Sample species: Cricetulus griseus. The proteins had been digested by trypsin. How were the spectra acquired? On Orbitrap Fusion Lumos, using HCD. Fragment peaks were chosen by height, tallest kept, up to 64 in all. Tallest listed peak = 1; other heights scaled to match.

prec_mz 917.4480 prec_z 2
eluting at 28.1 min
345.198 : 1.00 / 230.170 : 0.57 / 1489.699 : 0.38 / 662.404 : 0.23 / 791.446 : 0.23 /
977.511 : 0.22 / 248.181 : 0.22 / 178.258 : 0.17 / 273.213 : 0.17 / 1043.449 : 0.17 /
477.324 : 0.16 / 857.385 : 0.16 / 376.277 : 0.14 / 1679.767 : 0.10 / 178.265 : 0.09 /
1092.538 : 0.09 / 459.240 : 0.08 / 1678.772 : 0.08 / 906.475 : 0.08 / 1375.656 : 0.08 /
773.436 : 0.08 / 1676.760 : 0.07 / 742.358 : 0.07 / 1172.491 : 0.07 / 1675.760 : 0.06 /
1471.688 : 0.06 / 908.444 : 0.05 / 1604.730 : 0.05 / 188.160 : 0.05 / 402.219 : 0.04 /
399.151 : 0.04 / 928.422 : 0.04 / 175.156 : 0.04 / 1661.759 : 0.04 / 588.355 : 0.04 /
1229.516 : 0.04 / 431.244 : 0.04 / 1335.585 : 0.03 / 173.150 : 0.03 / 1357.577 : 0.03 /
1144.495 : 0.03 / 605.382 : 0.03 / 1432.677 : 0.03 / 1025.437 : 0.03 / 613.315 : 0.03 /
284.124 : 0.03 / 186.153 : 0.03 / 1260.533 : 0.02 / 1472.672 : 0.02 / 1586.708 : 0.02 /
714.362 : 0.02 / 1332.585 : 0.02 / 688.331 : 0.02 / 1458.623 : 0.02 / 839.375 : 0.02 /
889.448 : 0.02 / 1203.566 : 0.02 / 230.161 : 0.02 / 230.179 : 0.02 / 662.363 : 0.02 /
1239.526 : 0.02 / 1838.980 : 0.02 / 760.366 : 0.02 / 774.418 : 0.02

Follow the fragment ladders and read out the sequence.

A neutral mass of 1832.881 Da follows from the precursor at m/z 917.4480 with charge 2+.

From the C-terminus, the y series, with water plus one proton (19.018) as its origin:
y1 376.277: +357.259 = K(+229.16)
y2 477.324: +101.047 = T
y3 605.382: +128.058 = Q
y4 662.404: +57.022 = G
y5 791.446: +129.042 = E
y6 906.475: +115.029 = D
y7 977.511: +71.036 = A
y8 1092.538: +115.027 = D
y? 1375.656: +283.118 = a gap that could be P + W
y? 1432.677: +57.021 = G
y? 1489.699: +57.022 = G
MH+ exceeds the last y ion by 344.19, corresponding to a gap consistent with D, after taking off the terminal +229.16

b series from the N-terminal end, starting value H+ (1.007):
b1 345.198: +344.191 = a gap consistent with D, after taking off the terminal +229.16
b2 402.219: +57.021 = G
b3 459.240: +57.021 = G
b5 613.315: +154.075 = a gap that could be G + P
b6 742.358: +129.043 = E
b7 857.385: +115.027 = D
b8 928.422: +71.037 = A
b9 1043.449: +115.027 = D
b10 1172.491: +129.042 = E
b11 1229.516: +57.025 = G
b12 1357.577: +128.061 = Q
b13 1458.623: +101.046 = T
MH+ minus water minus the last b ion: 357.26 = K(+229.16)

Putting the steps together: (344.191 Da)GG(154.075 Da)EDADEGQTK(+229.16). This is not a full sequence.

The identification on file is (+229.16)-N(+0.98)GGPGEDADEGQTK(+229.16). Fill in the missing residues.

344.191 = (+229.16)-N(+0.98) (calculated 344.190)
154.075 = PG (calculated 154.074)
Its calculated mass is 1832.879 Da, and the precursor gives 1832.881.

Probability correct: 99%
Marked peaks: [(376.277, "y1"), (477.324, "y2"), (605.382, "y3"), (662.404, "y4"), (791.446, "y5"), (906.475, "y6"), (977.511, "y7"), (1092.538, "y8"), (1375.656, "y11"), (688.331, "y11 2+"), (1432.677, "y12"), (1489.699, "y13"), (345.198, "b1"), (402.219, "b2"), (459.240, "b3"), (613.315, "b5"), (742.358, "b6"), (857.385, "b7"), (928.422, "b8"), (1043.449, "b9"), (1172.491, "b10"), (1229.516, "b11"), (1357.577, "b12"), (1458.623, "b13"), (588.355, "y3-NH3"), (773.436, "y5-H2O"), (774.418, "y5-NH3"), (889.448, "y6-NH3"), (1203.566, "y9-H2O"), (1471.688, "y13-H2O"), (1472.672, "y13-NH3"), (839.375, "b7-H2O"), (1025.437, "b9-H2O"), (431.244, "a3"), (714.362, "a6"), (1144.495, "a10"), (908.444, "p-H2O 2+"), (284.124, "int(PGE)"), (399.151, "int(PGED)"), (230.170, "tag ion")]